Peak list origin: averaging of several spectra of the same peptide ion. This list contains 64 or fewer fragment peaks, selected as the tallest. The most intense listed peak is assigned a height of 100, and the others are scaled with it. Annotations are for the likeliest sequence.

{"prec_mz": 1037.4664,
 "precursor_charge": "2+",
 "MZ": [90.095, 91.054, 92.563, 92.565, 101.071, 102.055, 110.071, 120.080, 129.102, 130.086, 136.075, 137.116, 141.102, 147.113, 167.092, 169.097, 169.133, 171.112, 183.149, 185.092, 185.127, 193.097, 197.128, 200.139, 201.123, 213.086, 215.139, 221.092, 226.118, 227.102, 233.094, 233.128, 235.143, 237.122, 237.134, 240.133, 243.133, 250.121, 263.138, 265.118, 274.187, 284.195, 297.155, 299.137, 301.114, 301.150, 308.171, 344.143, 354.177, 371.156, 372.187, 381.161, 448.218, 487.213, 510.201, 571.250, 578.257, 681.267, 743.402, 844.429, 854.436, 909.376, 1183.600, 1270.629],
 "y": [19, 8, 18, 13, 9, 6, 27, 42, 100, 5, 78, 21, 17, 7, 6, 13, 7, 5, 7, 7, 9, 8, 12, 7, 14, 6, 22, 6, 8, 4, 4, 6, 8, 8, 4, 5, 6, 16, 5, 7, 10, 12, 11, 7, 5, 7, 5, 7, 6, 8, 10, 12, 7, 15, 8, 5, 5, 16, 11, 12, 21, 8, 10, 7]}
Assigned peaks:
  147.113 y1 +K
  250.121 y2 +C
  381.161 y3 +M
  510.201 y4 +E
  681.267 y6 +GN
  909.376 y8 +DL
  372.187 b4
  487.213 b5 +D
  129.102 y1-H2O
  130.086 y1-NH3
  233.094 y2-NH3
  297.155 b3-H2O
  354.177 b4-H2O
  102.055 immonium E
  120.080 immonium F
Top candidate: DAKGDFVGFDIDLGNEMCK [0.90]
Modifications: none
Share of listed intensity explained: 33%
Cleavages seen: 8 of 18
Taxon: Escherichia coli

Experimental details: Sampled organism(s): Escherichia coli. Fragmentation type: HCD.